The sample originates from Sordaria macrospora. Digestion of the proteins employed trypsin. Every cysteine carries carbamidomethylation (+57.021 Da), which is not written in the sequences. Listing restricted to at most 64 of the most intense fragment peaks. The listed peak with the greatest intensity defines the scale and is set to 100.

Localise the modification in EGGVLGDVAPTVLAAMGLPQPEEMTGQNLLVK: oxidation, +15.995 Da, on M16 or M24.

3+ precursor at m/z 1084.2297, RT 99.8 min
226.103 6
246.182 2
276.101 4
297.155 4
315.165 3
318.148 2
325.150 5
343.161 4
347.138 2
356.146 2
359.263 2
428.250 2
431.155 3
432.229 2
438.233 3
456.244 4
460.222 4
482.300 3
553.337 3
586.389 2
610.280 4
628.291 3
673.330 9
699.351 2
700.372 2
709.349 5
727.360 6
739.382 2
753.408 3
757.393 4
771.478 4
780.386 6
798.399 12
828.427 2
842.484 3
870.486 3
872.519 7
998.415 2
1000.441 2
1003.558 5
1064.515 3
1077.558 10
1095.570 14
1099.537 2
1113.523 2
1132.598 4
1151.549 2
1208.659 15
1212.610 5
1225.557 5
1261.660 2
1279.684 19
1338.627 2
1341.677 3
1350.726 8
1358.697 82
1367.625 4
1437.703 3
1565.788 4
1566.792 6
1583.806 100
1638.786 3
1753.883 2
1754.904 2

M16 carries the modification: EGGVLGDVAPTVLAAM(+15.99)GLPQPEEMTGQNLLVK. M16, not M24, is consistent with y9 at 1003.558, y12 at 1358.697 and y14 at 1583.806.

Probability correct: 99%
Assignments: 1583.806 -> y14 | 1358.697 -> y12 | 1279.684 -> b14 | 1208.659 -> b13 | 1095.570 -> b12 | 798.399 -> b9 | 1077.558 -> b12-H2O | 1350.726 -> b15 | 872.519 -> y8 | 1566.792 -> y14-NH3 | 727.360 -> b8 | 780.386 -> b9-H2O | 1003.558 -> y9 | 325.150 -> b4-H2O | 709.349 -> b8-H2O | 276.101 -> internal AM(+15.99)G | 771.478 -> y7 | 610.280 -> b7-H2O | 343.161 -> b4 | 1132.598 -> y10 | 456.244 -> b5 | 1565.788 -> y14-H2O | 438.233 -> b5-H2O | 315.165 -> a4 | 1341.677 -> y12-NH3 | 553.337 -> internal PTVLAA | 628.291 -> b7 | 356.146 -> internal PEE | 246.182 -> y2 | 586.389 -> y5 | 428.250 -> y8-NH3²⁺ | 347.138 -> internal AAM(+15.99)G | 359.263 -> y3 | 318.148 -> internal M(+15.99)GL